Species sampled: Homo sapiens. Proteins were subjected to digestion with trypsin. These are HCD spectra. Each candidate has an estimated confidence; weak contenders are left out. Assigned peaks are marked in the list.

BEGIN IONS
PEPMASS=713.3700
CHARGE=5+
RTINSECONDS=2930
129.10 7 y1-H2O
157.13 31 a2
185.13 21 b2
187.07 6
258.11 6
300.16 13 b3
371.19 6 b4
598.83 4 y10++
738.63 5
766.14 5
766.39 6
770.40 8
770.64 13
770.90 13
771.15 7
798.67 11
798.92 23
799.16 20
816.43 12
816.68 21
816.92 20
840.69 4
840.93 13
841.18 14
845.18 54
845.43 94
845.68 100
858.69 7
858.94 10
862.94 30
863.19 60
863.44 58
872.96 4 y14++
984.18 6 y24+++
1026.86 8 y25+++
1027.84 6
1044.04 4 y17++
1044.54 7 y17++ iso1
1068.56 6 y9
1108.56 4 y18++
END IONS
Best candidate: LADALQELRAQHEDQVEQYKKELEKTYSAK selected as M+1 [80%]; else LADALQ[Deamidated]ELRAQHEDQVEQYKKELEKTYSAK [5%]; else LADALQELRAQ[Deamidated]HEDQVEQYKKELEKTYSAK [5%]
Protein: Prelamin-A/C (LMNA, P02545) | Protein's organism: Homo sapiens | Measured neutral mass: 3561.814 Da (M+1 peak)